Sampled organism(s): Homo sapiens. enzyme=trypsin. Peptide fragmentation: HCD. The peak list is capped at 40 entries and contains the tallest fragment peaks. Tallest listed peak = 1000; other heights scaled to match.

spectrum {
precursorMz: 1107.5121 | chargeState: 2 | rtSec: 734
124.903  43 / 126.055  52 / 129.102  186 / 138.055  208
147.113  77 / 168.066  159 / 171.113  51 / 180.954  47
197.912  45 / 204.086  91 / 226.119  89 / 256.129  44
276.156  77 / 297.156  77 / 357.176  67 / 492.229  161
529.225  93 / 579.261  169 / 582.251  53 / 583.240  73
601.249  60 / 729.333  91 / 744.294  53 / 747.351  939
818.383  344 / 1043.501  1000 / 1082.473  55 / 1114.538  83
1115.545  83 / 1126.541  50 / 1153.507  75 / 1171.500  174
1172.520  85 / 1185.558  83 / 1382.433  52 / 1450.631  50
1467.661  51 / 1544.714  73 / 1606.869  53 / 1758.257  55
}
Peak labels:
1043.501: y10
747.351: y7
818.383: y8
129.102: y1-H2O
579.261: y5
492.229: y4
529.225: b5
729.333: y7-H2O
226.119: internal PQ
1115.545: y11 M+1
1185.558: y12
1114.538: y11
147.113: y1
297.156: internal APQ
276.156: y2
1153.507: b12-H2O
583.240: b6-NH3
357.176: b3
601.249: internal PASSEE
1082.473: b11-H2O
582.251: b6-H2O
1467.661: b15
171.113: b1
1450.631: b15-NH3
256.129: internal PAS
Sequence: (ac)-KGEGDAATEQAAPQAPASSEEK 99%
PTMs: acetylation on the N-terminus
Chemical formula: C90H144N26O39
Mass error: +0.6 ppm
Share of listed intensity explained: 77%
Observed mass: 2213.010 Da
Order taken from the database: G2-E3, G4-D5, A6-Q10, P13-Q14, P16-A17, S19-E20